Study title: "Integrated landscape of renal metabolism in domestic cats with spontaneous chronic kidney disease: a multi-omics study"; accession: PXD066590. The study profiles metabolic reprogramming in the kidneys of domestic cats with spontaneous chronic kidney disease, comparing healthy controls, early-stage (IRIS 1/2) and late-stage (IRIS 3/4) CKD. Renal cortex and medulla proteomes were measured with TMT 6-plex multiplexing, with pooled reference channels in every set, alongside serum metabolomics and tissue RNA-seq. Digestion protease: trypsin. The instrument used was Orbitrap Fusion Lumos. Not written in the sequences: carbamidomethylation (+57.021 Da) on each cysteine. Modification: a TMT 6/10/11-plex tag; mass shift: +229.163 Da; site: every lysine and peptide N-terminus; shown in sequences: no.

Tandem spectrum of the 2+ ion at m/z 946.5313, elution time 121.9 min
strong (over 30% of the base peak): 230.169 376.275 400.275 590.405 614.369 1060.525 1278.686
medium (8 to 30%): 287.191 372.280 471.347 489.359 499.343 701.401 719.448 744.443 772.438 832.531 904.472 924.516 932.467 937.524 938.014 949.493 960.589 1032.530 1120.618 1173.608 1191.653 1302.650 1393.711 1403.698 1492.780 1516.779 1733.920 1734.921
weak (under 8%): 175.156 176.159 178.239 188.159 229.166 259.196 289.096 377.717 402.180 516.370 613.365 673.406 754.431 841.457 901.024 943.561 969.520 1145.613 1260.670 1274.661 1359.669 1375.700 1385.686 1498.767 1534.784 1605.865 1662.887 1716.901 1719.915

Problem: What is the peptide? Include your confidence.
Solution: GLVDSACQLETLK (confidence 99%)

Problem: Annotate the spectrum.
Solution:
376.275 → y1
489.359 → y2
590.405 → y3
719.448 → y4
832.531 → y5
960.589 → y6
1120.618 → y7
1191.653 → y8
1278.686 → y9
1393.711 → y10
1492.780 → y11
1605.865 → y12
287.191 → b1
400.275 → b2
499.343 → b3
614.369 → b4
701.401 → b5
772.438 → b6
932.467 → b7
1060.525 → b8
1173.608 → b9
1302.650 → b10
1403.698 → b11
1516.779 → b12
943.561 → y6-NH3
1260.670 → y9-H2O
1375.700 → y10-H2O
754.431 → b6-H2O
1385.686 → b11-H2O
1498.767 → b12-H2O
259.196 → a1
372.280 → a2
471.347 → a3
673.406 → a5
744.443 → a6
904.472 → a7
1032.530 → a8
1145.613 → a9
1274.661 → a10
937.524 → p-H2O^2+
938.014 → p-NH3^2+
289.096 → internal-CQ
402.180 → internal-CQL
230.169 → intact tag

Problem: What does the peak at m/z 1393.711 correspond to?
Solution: m/z 1393.711 is due to y10, that is, the last 10 residues (DSACQLETLK), charge 1+.